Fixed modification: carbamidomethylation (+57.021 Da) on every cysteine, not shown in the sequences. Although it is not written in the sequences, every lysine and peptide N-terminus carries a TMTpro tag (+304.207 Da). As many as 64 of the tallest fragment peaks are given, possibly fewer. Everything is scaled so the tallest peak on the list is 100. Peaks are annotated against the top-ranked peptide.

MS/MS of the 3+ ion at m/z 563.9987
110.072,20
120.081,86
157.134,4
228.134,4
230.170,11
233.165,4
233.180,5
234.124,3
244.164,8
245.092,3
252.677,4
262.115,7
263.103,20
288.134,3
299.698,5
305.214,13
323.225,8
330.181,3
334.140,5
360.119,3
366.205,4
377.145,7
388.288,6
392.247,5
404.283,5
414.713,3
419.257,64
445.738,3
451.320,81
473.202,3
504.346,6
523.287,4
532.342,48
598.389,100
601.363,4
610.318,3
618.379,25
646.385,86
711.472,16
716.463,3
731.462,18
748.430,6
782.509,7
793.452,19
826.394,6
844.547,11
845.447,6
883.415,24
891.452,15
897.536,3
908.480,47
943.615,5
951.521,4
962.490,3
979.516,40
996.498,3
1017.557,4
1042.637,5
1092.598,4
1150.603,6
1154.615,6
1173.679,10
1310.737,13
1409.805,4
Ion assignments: 451.32: y1 +K, 598.39: y2 +F, 299.70: y2²⁺, 711.47: y3 +L, 782.51: y4 +A, 897.54: y5 +D, 419.26: b1 +N, 532.34: b2 +I, 646.39: b3 +N, 793.45: b4 +F, 908.48: b5 +D, 979.52: b6 +A, 1092.60: b7 +L, 891.45: b5-NH3, 962.49: b6-NH3, 504.35: a2, 951.52: a6, 228.13: internal-IN, 263.10: internal-FD, 334.14: internal-FDA, 377.15: internal-NFD, 120.08: imm(F), 305.21: intact tag
Peptide call: NINFDALFK
Estimated confidence: 0.99
Mass error: -0.2 ppm; Matched intensity: 71%; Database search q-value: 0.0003; Protein match: Transmembrane BAX inhibitor motif-containing protein 6 (TMBIM6, A0A9F5J769); Position in protein: 7-15; Observed mass: 1688.974 Da; Order not fixed by the main ion series: none

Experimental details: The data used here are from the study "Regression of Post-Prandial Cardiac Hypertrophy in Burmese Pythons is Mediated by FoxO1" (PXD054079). Taxonomy: Python bivittatus. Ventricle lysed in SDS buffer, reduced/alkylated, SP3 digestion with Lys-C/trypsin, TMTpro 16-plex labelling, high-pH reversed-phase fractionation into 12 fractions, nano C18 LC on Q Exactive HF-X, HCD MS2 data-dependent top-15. Proteins were cut into peptides with trypsin. MS/MS acquired on Q Exactive HF-X. Processing: isotope clusters collapsed and converted to charge 1; other peaks left as measured.